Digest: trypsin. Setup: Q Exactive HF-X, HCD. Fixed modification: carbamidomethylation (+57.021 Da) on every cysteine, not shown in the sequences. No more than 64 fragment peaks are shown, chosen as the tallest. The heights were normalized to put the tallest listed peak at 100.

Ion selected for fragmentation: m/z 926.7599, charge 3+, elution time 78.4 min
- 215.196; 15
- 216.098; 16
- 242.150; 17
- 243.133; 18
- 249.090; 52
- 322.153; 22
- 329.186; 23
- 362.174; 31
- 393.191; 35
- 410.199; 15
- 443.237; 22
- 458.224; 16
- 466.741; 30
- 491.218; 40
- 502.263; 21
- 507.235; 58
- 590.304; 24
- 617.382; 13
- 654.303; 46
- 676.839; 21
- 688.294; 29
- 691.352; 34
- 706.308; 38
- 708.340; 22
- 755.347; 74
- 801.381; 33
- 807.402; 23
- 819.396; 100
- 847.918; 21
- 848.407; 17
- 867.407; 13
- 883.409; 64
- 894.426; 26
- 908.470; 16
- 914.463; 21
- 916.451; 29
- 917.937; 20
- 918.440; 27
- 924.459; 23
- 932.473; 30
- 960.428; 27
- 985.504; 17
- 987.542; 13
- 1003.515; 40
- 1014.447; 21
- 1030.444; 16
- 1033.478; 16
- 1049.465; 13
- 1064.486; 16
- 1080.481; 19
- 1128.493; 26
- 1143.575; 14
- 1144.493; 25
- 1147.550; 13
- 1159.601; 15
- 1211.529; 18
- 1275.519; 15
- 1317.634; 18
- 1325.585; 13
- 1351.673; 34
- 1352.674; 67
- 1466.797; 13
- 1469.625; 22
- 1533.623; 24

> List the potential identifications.
1. M(ox)TLESQIIALEGSNMNM(diox)QTFNAMR (85%)

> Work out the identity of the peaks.
  249.090 b(2)
  362.174 b(3)
  458.224 int LESQ
  491.218 b(4)
  688.294 b(6)-H2O
  706.308 b(6)
  801.381 b(7)-H2O
  819.396 b(7)
  867.407 y(7)
  914.463 b(8)-H2O
  932.473 b(8)
  985.504 b(9)-H2O
  1003.515 b(9)
  1030.444 y(8)
  1144.493 y(9)
  1275.519 y(10)
  1533.623 y(13)

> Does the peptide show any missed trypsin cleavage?
No site was missed.

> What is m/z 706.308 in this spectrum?
m/z 706.308 is due to b(6), that is, the first 6 residues (MTLESQ), charge 1+.